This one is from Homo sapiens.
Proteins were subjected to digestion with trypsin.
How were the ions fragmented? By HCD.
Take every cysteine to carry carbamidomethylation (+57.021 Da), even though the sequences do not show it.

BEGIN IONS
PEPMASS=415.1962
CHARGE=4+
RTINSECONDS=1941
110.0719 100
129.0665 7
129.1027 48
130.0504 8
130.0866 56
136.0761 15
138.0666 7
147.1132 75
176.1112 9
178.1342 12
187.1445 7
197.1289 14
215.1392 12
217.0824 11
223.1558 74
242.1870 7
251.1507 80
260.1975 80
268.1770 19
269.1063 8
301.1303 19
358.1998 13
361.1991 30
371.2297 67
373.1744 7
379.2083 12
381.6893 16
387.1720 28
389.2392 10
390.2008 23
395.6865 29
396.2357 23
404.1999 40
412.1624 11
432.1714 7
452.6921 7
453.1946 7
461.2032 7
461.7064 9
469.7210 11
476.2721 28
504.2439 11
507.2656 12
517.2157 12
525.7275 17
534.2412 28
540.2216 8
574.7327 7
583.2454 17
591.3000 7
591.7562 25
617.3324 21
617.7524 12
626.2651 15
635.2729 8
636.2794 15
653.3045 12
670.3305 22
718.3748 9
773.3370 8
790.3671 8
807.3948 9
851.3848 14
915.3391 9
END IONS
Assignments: 147.1132 -> y1 +K; 260.1975 -> y2 +I; 389.2392 -> y3 +E; 476.2721 -> y4 +S; 591.3000 -> y5 +D; 851.3848 -> y7 +ME; 251.1507 -> b2 +HI; 379.2083 -> b3 +Q; 507.2656 -> b4 +Q; 670.3305 -> b5 +Y; 807.3948 -> b6 +H; 404.1999 -> b6^2; 469.7210 -> b7^2 +M; 534.2412 -> b8^2 +E; 591.7562 -> b9^2 +D; 635.2729 -> b10^2 +S; 129.1027 -> y1-H2O; 130.0866 -> y1-NH3; 242.1870 -> y2-H2O; 371.2297 -> y3-H2O; 361.1991 -> b3-H2O; 653.3045 -> b5-NH3; 790.3671 -> b6-NH3; 395.6865 -> b6-NH3^2; 461.2032 -> b7-NH3^2; 525.7275 -> b8-NH3^2; 583.2454 -> b9-NH3^2; 626.2651 -> b10-H2O^2; 223.1558 -> a2; 217.0824 -> internal SE; 269.1063 -> internal HM; 301.1303 -> internal YH; 432.1714 -> internal YHM; 110.0719 -> immonium H; 136.0761 -> immonium Y
Matches: {"HIQQYHMEDSEIK": "almost certain, 99%"}
Mass error: -0.5 ppm; Share of listed intensity explained: 74%; Backbone bonds with an ion: 11 of 12; Protein: Protein OS-9 (OS9, Q13438); Location: 127-139; Taxon: Homo sapiens; Residues whose order the peaks leave open: H1-I2